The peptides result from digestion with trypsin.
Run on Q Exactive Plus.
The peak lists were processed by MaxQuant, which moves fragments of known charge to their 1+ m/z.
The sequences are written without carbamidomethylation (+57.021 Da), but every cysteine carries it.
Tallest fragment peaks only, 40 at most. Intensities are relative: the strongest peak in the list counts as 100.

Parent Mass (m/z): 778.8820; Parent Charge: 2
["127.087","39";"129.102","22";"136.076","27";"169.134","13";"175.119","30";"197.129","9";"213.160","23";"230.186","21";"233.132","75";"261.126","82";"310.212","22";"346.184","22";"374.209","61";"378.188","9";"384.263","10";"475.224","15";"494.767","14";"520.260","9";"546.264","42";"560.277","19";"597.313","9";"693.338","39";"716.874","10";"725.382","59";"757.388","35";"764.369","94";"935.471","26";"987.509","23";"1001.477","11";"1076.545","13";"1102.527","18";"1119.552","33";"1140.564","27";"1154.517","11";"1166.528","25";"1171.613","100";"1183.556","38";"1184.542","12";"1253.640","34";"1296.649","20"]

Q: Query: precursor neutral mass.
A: (m/z − 1.00728) × 2 = 1555.749 Da.

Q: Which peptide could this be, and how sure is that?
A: M[Oxidation]LLTM[Oxidation]KAFNEGNR (prob. 0.99)

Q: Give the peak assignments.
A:
175.12 y1 +R
346.18 y3 +GN
475.22 y4 +E
935.47 y8
1183.56 y10 +TM[Oxidation]
1296.65 y11 +L
261.13 b2 +M[Oxidation]L
374.21 b3 +L
1119.55 y10-CH4SO
1166.53 y10-NH3
197.13 b2-CH4SO
310.21 b3-CH4SO
233.13 a2